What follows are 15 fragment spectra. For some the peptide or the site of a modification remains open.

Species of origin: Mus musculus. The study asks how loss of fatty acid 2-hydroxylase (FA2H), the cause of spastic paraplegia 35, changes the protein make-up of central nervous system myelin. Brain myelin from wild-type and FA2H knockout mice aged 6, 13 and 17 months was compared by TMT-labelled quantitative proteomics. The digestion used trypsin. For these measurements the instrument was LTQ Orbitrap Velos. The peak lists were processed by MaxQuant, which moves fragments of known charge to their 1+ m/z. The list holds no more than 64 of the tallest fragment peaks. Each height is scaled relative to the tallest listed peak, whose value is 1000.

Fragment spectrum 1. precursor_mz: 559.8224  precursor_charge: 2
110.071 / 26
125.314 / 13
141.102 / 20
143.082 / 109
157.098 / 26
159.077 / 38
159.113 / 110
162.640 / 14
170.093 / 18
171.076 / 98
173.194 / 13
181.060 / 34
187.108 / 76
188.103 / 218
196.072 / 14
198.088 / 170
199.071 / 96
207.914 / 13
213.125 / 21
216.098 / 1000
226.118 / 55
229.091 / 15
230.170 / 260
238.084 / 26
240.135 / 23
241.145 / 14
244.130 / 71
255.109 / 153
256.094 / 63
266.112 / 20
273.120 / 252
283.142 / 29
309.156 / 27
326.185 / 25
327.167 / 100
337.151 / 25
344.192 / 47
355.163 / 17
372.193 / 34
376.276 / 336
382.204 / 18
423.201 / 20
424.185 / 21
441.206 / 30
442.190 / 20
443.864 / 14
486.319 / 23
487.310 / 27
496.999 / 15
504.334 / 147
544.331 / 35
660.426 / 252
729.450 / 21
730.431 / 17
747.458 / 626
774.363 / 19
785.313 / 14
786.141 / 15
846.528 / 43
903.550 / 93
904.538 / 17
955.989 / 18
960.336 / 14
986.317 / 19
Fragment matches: internal GV 157.098, internal TG 159.077, internal VS-CO 159.113, internal VS 187.108, a2+ 188.103, b2-H2O+ 198.088, b2-NH3+ 199.071, b2+ 216.098, internal GVS-H2O 226.118, intact tag 230.170, internal GVS 244.130, b3-H2O+ 255.109, b3-NH3+ 256.094, b3+ 273.120, a4+ 344.192, b4-NH3+ 355.163, b4+ 372.193, y1+ 376.276, b5-H2O+ 441.206, b5-NH3+ 442.190, y2-NH3+ 487.310, y2+ 504.334, y3-NH3+ 544.331, y4+ 660.426, y5-H2O+ 729.450, y5-NH3+ 730.431, y5+ 747.458, y6+ 846.528, y7+ 903.550
Best candidate: NTGVSVGQK[+229.1629], 99%
Bonds covered: 6 of 8
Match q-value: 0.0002
Protein: Opioid binding protein/cell adhesion molecule-like (Opcml, G5E8G3)

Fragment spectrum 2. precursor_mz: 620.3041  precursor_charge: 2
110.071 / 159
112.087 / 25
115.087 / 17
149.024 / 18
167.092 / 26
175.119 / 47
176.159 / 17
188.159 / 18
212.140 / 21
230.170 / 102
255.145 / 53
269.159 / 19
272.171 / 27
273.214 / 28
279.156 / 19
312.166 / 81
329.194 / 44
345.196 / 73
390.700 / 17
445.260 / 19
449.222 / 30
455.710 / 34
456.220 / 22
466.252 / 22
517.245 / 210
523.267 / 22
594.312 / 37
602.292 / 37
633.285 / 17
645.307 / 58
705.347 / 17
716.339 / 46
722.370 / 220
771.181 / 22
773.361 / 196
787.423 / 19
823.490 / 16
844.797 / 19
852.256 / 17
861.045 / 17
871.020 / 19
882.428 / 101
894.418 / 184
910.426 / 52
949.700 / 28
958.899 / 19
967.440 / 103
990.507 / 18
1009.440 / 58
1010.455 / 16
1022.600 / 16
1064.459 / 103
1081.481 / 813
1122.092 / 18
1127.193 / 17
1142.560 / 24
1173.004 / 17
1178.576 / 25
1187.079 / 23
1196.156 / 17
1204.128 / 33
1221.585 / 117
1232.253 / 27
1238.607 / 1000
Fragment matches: imm(H) 110.071, imm(R-NH3) 112.087, y1+ 175.119, intact tag 230.170, y2-NH3+ 255.145, y2+ 272.171, y3-NH3+ 312.166, y3+ 329.194, b1+ 345.196, y4-NH3+ 449.222, b7++ 455.710, y4+ 466.252, b3+ 517.245, y5+ 523.267, y6+ 594.312, b4+ 645.307, y7-NH3+ 705.347, b5+ 716.339, y7+ 722.370, b6+ 773.361, a7+ 882.428, y9+ 894.418, b7+ 910.426, b8+ 967.440, p+ 1238.607
Best candidate: [+229.1629]-DGDQAGHGPR with an M+1 precursor, 90%
Bonds covered: 8 of 9
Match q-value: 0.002
Protein: Ectonucleotide pyrophosphatase/phosphodiesterase family member 1 (Enpp1, P06802)

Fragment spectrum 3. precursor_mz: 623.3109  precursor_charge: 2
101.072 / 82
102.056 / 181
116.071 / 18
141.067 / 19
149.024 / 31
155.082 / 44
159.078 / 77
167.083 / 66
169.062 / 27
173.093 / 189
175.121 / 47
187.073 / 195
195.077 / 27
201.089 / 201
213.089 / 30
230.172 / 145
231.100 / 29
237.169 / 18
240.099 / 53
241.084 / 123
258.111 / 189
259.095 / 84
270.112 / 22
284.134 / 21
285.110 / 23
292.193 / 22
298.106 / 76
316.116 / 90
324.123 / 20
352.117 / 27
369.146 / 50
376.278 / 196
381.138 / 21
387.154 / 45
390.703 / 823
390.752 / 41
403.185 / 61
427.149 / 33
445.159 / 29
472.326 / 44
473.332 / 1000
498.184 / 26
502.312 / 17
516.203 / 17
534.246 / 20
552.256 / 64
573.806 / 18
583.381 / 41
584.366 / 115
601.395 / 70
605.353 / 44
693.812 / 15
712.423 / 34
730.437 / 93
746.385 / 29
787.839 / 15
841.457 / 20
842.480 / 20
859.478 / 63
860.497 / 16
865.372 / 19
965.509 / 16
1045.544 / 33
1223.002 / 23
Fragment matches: imm(Q) 101.072, imm(E) 102.056, internal EG-CO 159.078, internal EG-H2O 169.062, a2+ 173.093, internal EG 187.073, b2+ 201.089, intact tag 230.172, internal EE-CO 231.100, b3-H2O+ 240.099, internal EE-H2O 241.084, b3+ 258.111, internal EE 259.095, internal EGE-H2O 298.106, internal EGE 316.116, b4-H2O+ 369.146, y1+ 376.278, b4+ 387.154, internal EGEE 445.159, y2+ 473.332, b5-H2O+ 498.184, b5+ 516.203, y3-H2O+ 583.381, y3-NH3+ 584.366, y3+ 601.395, y4-H2O+ 712.423, y4+ 730.437, y5+ 859.478, y7+ 1045.544
Best candidate: AEGEEEQPK[+229.1629], 99%
Bonds covered: 7 of 8
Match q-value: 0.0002
Protein: Protein XRP2 (Rp2, Q9EPK2)

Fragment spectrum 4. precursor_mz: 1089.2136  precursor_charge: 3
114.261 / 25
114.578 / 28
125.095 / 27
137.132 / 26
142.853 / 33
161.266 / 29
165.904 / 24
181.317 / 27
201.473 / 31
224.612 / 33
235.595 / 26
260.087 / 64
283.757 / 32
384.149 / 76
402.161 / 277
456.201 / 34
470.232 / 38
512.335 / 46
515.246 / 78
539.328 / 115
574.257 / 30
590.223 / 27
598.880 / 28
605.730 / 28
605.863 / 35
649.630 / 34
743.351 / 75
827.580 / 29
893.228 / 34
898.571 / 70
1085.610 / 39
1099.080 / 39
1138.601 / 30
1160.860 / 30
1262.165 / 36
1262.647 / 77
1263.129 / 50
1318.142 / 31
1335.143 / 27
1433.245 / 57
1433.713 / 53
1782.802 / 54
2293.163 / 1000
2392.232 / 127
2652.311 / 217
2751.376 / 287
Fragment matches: b3+ 260.087, b5-H2O+ 384.149, b5+ 402.161, internal PGK[+229.1629] 512.335, b6+ 515.246, y5+ 539.328, b8+ 743.351, y21-NH3++ 1318.142, y18+ 2293.163, y19+ 2392.232, y21+ 2652.311, y22+ 2751.376
Best candidate: SGDAAIVEMVPGK[+229.1629]PMC[+71.0371]VESFSQYPPLGR, 90%
Bonds covered: 8 of 27
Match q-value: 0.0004
Protein: Elongation factor 1-alpha 2 (Eef1a2, P62631)

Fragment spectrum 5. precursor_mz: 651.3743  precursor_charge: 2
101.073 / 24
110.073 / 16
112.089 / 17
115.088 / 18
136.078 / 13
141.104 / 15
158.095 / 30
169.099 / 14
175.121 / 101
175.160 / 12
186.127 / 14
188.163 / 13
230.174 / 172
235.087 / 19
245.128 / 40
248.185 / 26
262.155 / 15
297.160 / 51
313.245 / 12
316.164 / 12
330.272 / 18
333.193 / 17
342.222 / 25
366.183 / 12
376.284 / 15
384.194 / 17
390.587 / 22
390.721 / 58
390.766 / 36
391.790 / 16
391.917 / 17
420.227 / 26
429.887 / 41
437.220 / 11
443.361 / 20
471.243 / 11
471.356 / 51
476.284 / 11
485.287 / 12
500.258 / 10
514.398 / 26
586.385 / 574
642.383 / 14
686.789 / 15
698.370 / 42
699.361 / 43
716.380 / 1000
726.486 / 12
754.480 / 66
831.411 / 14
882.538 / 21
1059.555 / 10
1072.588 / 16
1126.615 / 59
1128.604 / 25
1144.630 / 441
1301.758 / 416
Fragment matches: imm(Q) 101.073, imm(R-NH3) 112.089, internal PA-CO 141.104, y1-NH3+ 158.095, internal PA 169.099, y1+ 175.121, intact tag 230.174, y2-NH3+ 245.128, y2+ 262.155, internal PAQ 297.160, y3-NH3+ 316.164, a1+ 330.272, y3+ 333.193, internal PAQS 384.194, y4+ 420.227, a2+ 443.361, b2+ 471.356, b7-H2O++ 476.284, b7++ 485.287, b3+ 586.385, p-H2O++ 642.383, y7-H2O+ 698.370, y7+ 716.380, a5+ 726.486, b5+ 754.480, y8+ 831.411, b6+ 882.538, p+ 1301.758
Best candidate: K[+229.1629]LDPAQSASR, 50%; or [+229.1629]-KLDPAQSASR, 40%
Protein: Spectrin alpha chain, non-erythrocytic 1 (Sptan1, P16546)

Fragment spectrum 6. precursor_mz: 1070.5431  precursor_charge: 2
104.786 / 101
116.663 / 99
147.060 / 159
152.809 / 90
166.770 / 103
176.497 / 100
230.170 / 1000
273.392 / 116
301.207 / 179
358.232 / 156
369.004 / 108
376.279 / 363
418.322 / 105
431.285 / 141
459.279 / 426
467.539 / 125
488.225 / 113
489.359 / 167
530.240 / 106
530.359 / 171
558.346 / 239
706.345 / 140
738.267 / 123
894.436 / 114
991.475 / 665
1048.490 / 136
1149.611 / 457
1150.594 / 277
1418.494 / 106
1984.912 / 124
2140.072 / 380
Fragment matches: intact tag 230.170, b1+ 301.207, b2+ 358.232, y1+ 376.279, a3+ 431.285, b3+ 459.279, y2+ 489.359, b4+ 558.346, b8+ 991.475, b9+ 1048.490, y8+ 1149.611, p+ 2140.072
Best candidate: [+229.1629]-AGTVC[+71.0371]SGN[+0.9840]GVC[+71.0371]SNELK[+229.1629], 80%; or other, 20%

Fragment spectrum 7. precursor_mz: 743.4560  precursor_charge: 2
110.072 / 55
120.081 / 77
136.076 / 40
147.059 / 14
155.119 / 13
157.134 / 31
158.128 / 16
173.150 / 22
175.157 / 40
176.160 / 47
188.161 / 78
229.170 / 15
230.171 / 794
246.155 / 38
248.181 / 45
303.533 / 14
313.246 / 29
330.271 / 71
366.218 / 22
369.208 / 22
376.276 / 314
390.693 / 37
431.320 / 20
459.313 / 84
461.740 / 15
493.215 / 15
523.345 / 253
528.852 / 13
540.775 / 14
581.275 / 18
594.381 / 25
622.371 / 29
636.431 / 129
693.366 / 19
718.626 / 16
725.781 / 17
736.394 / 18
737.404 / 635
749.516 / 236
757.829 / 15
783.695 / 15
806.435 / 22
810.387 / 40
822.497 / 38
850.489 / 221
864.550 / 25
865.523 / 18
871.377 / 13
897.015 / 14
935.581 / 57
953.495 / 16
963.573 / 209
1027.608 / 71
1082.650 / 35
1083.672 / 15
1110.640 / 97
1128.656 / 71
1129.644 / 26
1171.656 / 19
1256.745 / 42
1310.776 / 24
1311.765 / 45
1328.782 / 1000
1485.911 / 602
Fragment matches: imm(F) 120.081, imm(Y) 136.076, intact tag 230.171, a1+ 330.271, b4++ 369.208, y1+ 376.276, a2+ 431.320, b2+ 459.313, y2+ 523.345, a3+ 594.381, b3+ 622.371, y3+ 636.431, b4+ 737.404, y4+ 749.516, a5+ 822.497, b5+ 850.489, y5+ 864.550, a6+ 935.581, b6+ 963.573, y6+ 1027.608, a7+ 1082.650, b7+ 1110.640, y7+ 1128.656, p+ 1485.911
Best candidate: K[+229.1629]TYDLLFK[+229.1629], 85%; or [+229.1629]-KTYDLLFK[+229.1629], 10%
Bonds covered: 7 of 7
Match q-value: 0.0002
Protein: Ras-related protein Rab-10 (Rab10, P61027)

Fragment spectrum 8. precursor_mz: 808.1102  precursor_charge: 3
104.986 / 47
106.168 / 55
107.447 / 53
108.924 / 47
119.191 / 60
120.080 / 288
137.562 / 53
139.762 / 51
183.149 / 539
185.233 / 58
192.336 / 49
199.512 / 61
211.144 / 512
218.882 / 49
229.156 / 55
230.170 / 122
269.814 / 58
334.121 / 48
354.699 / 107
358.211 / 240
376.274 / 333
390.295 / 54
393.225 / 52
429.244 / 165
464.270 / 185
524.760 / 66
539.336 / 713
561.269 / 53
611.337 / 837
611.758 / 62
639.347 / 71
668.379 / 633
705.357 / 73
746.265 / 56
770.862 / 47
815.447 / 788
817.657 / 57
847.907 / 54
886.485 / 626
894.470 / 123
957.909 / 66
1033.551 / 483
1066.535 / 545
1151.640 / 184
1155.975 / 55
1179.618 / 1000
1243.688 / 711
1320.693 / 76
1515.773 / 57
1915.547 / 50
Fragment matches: imm(F) 120.080, internal LP-CO 183.149, internal LP 211.144, intact tag 230.170, internal PLF 358.211, y1+ 376.274, b2+ 464.270, y2+ 539.336, b3+ 611.337, y3+ 668.379, internal PLFAFE 705.357, y4+ 815.447, y5+ 886.485, y6+ 1033.551, b8+ 1066.535, b9+ 1179.618, y8+ 1243.688
Best candidate: [+229.1629]-YAFPVSN[+0.9840]GLPLFAFEYK[+229.1629], 90%
Bonds covered: 10 of 16

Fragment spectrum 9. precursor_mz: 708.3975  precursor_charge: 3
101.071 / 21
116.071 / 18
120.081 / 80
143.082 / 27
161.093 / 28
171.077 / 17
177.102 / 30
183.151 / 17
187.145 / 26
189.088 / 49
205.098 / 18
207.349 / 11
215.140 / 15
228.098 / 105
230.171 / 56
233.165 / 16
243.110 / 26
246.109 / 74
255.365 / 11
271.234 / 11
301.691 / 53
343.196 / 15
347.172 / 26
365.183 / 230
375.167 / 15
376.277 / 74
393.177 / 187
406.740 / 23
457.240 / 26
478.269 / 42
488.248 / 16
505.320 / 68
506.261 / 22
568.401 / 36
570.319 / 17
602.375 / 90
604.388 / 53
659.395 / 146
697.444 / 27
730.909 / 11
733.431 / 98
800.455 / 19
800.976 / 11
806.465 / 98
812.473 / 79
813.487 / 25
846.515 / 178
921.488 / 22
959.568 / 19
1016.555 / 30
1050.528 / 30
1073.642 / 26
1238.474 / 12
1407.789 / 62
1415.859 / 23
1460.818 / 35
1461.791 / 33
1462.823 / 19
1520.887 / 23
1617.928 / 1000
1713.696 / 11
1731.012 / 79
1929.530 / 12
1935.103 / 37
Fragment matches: imm(F) 120.081, a2+ 161.093, b2-H2O+ 171.077, internal GF-CO 177.102, b2+ 189.088, internal GF 205.098, b3-H2O+ 228.098, intact tag 230.171, b3+ 246.109, y3++ 301.691, a4+ 365.183, b4-H2O+ 375.167, y1+ 376.277, b4+ 393.177, a5+ 478.269, b5-H2O+ 488.248, y2+ 505.320, b5+ 506.261, internal PIK[+229.1629] 568.401, y3+ 602.375, y4+ 659.395, internal PIK[+229.1629]E 697.444, y10-H2O++ 800.455, y5+ 806.465, internal PIK[+229.1629]ED 812.473, y6+ 921.488, y7+ 1050.528, y8+ 1407.789, y9+ 1520.887, y10+ 1617.928, y11+ 1731.012, y13+ 1935.103
Best candidate: STGFIPIK[+229.1629]EDFGPEK[+229.1629], 99%
Bonds covered: 13 of 14
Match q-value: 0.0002
Protein: Microtubule-associated protein 1B (Map1b, P14873)

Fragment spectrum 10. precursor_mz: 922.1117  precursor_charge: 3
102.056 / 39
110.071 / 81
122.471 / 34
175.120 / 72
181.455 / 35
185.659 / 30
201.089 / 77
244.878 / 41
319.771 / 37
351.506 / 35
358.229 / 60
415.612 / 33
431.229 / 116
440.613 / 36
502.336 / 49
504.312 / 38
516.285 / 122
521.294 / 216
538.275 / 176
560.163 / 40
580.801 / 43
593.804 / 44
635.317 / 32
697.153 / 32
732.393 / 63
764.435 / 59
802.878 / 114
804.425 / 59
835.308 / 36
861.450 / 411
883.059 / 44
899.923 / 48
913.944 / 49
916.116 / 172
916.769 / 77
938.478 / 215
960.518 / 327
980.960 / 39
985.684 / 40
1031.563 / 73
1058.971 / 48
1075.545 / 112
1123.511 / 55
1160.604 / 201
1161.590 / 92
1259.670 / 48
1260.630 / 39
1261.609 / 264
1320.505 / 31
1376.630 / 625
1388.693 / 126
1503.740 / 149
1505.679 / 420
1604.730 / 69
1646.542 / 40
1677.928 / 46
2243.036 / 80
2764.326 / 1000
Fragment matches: imm(E) 102.056, imm(H) 110.071, y1+ 175.120, internal AE 201.089, b1+ 358.229, y4+ 502.336, b2+ 521.294, y8++ 538.275, y6+ 764.435, y13++ 802.878, b4+ 804.425, b5+ 861.450, b14++ 913.944, p-H2O+++ 916.116, y7+ 938.478, b6+ 960.518, y17++ 980.960, b7+ 1031.563, y8+ 1075.545, b8+ 1160.604, b9+ 1259.670, y10+ 1261.609, y11+ 1376.630, b11+ 1503.740, y12+ 1505.679, y13+ 1604.730, p+ 2764.326
Best candidate: [+229.1629]-QYPWGVAEVEN[+0.9840]GEHC[+71.0371]DFTILR, 99%
Bonds covered: 15 of 20
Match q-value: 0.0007
Protein: Septin-7 (Septin7, O55131)

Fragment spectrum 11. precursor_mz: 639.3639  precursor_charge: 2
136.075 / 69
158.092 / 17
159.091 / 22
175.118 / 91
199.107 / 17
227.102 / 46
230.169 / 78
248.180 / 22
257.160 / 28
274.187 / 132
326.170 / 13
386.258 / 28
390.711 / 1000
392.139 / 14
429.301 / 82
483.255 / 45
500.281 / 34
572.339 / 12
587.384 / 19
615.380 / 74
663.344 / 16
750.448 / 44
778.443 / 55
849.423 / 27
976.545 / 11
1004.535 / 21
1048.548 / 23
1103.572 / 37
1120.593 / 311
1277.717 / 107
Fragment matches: imm(Y) 136.075, y1-NH3+ 158.092, imm(W) 159.091, y1+ 175.118, intact tag 230.169, y2-NH3+ 257.160, y2+ 274.187, internal PEV 326.170, b2+ 429.301, y4-NH3+ 483.255, y4+ 500.281, a3+ 587.384, b3+ 615.380, y5+ 663.344, a4+ 750.448, b4+ 778.443, y6+ 849.423, a6+ 976.545, b6+ 1004.535, p+ 1277.717
Best candidate: AK[+229.1629]WYPEVR, 99%
Bonds covered: 5 of 7
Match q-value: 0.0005

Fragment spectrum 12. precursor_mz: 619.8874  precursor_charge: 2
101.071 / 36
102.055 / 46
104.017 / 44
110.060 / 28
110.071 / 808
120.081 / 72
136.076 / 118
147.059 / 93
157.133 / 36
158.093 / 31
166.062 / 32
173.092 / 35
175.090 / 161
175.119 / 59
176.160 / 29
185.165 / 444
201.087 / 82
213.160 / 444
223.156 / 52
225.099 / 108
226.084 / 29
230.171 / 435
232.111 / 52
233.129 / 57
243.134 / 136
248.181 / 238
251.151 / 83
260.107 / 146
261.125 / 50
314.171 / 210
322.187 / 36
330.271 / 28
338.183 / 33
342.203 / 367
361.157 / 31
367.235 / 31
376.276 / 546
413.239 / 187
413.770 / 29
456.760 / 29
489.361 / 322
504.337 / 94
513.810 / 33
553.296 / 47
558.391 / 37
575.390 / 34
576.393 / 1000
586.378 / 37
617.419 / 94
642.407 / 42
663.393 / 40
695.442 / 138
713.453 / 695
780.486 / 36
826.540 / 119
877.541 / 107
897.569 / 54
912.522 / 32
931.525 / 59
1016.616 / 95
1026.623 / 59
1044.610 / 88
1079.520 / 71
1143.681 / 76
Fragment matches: imm(E) 102.055, imm(H) 110.071, internal EA-CO 173.092, a2+ 185.165, internal EA 201.087, b2+ 213.160, internal LH-CO 223.156, internal HS 225.099, intact tag 230.171, internal LE 243.134, internal LH 251.151, internal LEA 314.171, internal ALH 322.187, internal LHS 338.183, b3+ 342.203, y1+ 376.276, b4+ 413.239, y5++ 413.770, y2+ 489.361, y7++ 513.810, y3+ 576.393, b6+ 663.393, y4-H2O+ 695.442, y4+ 713.453, y5+ 826.540, y6+ 897.569, y7+ 1026.623
Best candidate: VLEALHSIK[+229.1629], 99%
Bonds covered: 7 of 8
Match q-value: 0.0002
Protein: Carbonic anhydrase 2 (Ca2, P00920)

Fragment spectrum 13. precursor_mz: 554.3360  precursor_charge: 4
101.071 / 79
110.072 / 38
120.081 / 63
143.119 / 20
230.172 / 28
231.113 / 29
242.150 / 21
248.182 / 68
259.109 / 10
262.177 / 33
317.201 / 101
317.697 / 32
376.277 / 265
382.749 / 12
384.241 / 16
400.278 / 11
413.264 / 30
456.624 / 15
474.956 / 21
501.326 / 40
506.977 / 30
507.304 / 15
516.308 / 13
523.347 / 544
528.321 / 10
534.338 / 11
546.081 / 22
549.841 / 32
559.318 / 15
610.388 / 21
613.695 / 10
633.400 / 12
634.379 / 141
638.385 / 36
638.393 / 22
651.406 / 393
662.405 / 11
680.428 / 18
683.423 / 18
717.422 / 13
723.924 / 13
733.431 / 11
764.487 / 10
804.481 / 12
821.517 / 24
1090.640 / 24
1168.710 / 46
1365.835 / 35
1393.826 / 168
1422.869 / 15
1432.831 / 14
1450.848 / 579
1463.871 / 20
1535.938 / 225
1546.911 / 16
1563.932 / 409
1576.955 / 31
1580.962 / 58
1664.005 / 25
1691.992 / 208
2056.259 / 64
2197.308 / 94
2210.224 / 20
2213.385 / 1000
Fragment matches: no ion series assigned
Best candidate: not identified

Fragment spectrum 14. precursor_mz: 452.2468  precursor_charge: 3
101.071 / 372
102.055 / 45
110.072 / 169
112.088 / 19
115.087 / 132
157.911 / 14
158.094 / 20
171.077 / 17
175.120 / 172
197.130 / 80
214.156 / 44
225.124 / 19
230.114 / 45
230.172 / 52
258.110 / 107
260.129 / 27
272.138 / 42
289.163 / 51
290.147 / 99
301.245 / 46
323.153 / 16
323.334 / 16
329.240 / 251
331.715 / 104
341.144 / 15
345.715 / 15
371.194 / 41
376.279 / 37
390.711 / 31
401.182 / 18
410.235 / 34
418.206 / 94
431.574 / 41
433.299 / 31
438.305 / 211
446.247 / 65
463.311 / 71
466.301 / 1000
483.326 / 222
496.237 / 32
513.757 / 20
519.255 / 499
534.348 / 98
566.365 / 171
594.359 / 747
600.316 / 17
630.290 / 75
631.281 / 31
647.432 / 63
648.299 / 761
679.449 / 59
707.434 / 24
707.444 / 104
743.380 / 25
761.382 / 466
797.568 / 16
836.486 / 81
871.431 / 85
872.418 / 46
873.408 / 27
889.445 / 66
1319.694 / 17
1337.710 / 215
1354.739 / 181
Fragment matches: imm(Q) 101.071, imm(E) 102.055, imm(H) 110.072, imm(R-NH3) 112.088, y1-NH3+ 158.094, y1+ 175.120, intact tag 230.172, y4++ 260.129, y2-NH3+ 272.138, y2+ 289.163, a1+ 301.245, b1+ 329.240, b4-NH3++ 345.715, internal QLE 371.194, y3-NH3+ 401.182, b5-NH3++ 410.235, y3+ 418.206, a2+ 438.305, p-H2O+++ 446.247, b2+ 466.301, y8++ 513.757, y4+ 519.255, a3+ 566.365, b3+ 594.359, y5-H2O+ 630.290, y5+ 648.299, a4+ 679.449, b4+ 707.444, y6+ 761.382, b5+ 836.486, y7-H2O+ 871.431, y7-NH3+ 872.418, y7+ 889.445, p+ 1354.739
Best candidate: [+229.1629]-VHQLETQ[+0.9840]NR, 80%; or [+229.1629]-VHQLETQN[+0.9840]R, 20%
Protein: Alpha-internexin (Ina, P46660)

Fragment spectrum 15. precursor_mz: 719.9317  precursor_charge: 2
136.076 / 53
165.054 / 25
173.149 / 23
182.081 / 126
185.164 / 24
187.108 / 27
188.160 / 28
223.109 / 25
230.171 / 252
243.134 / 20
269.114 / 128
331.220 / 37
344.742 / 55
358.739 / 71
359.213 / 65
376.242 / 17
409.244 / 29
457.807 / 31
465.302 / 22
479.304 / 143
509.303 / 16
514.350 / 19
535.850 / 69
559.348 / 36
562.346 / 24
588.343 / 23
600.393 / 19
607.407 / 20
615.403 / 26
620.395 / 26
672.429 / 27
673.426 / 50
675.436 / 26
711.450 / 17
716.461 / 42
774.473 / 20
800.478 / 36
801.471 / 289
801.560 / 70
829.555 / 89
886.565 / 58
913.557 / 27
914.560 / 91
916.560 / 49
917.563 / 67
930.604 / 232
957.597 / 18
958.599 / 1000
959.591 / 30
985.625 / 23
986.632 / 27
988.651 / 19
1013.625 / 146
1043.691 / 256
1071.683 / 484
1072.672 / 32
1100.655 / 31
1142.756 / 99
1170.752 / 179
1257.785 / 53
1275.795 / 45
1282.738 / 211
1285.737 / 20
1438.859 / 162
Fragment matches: imm(Y) 136.076, y1+ 182.081, internal VS 187.108, intact tag 230.171, internal LE 243.134, y2+ 269.114, a1+ 331.220, b1+ 359.213, internal K[+229.1629]LE 600.393, b7-H2O++ 620.395, a3+ 801.560, b3+ 829.555, a4+ 930.604, b4+ 958.599, a5+ 1043.691, b5+ 1071.683, a6+ 1142.756, b6+ 1170.752, b7+ 1257.785, p+ 1438.859
Best candidate: [+229.1629]-EK[+229.1629]LELVSY, 99%
Bonds covered: 6 of 7
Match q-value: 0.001